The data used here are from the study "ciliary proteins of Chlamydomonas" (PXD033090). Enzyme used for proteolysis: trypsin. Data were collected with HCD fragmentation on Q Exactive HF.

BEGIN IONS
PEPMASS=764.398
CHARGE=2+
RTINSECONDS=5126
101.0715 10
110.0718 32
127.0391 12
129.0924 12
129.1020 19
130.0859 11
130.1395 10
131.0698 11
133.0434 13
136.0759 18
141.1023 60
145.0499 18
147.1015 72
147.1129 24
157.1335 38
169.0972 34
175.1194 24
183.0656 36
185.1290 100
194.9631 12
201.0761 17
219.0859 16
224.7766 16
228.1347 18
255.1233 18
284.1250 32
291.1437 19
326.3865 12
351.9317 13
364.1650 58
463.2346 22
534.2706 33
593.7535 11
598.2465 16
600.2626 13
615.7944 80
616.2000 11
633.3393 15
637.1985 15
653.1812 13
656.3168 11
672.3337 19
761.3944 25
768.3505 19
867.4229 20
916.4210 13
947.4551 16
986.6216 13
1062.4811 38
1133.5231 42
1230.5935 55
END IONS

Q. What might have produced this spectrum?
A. {"LAIPADGEQVAVGC[Carbamidomethyl]K": "99%"}

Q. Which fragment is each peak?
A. 101.0715 -> immonium Q; 129.1020 -> y(1)-H2O; 130.0859 -> y(1)-NH3; 133.0434 -> immonium C(cam); 141.1023 -> PA-CO internal; 147.1129 -> y(1); 157.1335 -> a(2); 169.0972 -> PA internal; 185.1290 -> b(2); 228.1347 -> QV internal; 284.1250 -> PAD internal; 364.1650 -> y(3); 463.2346 -> y(4); 534.2706 -> y(5); 598.2465 -> PADGEQ internal; 615.7944 -> y(12) 2+; 633.3393 -> y(6); 672.3337 -> y(13) 2+; 761.3944 -> y(7); 947.4551 -> y(9); 1062.4811 -> y(10); 1133.5231 -> y(11); 1230.5935 -> y(12)

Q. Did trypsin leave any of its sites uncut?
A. No missed sites.